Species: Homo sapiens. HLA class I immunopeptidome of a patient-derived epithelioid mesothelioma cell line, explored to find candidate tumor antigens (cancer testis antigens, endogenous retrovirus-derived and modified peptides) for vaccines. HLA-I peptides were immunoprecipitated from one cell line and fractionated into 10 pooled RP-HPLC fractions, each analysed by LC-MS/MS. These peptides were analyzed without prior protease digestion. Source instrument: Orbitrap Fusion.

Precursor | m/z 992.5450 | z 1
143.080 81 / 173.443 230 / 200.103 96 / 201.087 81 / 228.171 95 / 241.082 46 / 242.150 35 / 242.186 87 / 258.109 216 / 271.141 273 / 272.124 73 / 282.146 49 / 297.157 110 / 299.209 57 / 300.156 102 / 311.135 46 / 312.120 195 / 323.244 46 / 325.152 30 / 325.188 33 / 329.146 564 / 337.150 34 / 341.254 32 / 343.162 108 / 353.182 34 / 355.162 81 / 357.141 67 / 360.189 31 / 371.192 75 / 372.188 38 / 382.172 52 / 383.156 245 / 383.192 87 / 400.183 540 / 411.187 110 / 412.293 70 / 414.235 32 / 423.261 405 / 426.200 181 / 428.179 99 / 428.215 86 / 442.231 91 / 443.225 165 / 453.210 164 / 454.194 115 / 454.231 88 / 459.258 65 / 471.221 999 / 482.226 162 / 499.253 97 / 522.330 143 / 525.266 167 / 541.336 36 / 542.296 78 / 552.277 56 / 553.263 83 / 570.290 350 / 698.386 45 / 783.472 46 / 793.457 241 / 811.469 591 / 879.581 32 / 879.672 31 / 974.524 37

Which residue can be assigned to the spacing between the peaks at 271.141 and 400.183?
Here the gap is 129.042, a match for glutamate (E) with its residue mass of 129.043.

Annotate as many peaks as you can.
y3 +KLY at 423.261 | y4 +V at 522.330 | b2 +AA at 143.080 | b3 +Q at 271.141 | b4 +E at 400.183 | b5 +A at 471.221 | b6 +V at 570.290 | b7 +K at 698.386 | b8 +L at 811.469 | b4-H2O at 382.172 | b4-NH3 at 383.156 | b5-H2O at 453.210 | b5-NH3 at 454.194 | b6-H2O at 552.277 | b6-NH3 at 553.263 | b8-H2O at 793.457 | a4 at 372.188 | a5 at 443.225 | a6 at 542.296 | a8 at 783.472 | parent-H2O at 974.524 | AQ internal at 200.103 | EA internal at 201.087 | VK internal at 228.171 | KL internal at 242.186 | QE internal at 258.109 | EAV-H2O internal at 282.146 | AVK internal at 299.209 | EAV internal at 300.156 | AQE-H2O internal at 311.135 | AQE internal at 329.146 | VKL internal at 341.254 | AVKL internal at 412.293 | QEAV internal at 428.215

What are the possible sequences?
AAQEAVKLY - 99%

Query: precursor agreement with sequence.
Calculation gives m/z 992.5411, hence an error of +3.9 ppm.

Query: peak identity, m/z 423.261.
The peak at m/z 423.261 is assigned to y3, which represents the last 3 residues (KLY), charge 1+.

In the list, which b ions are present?
b2, b3, b4, b5, b6, b7 and b8.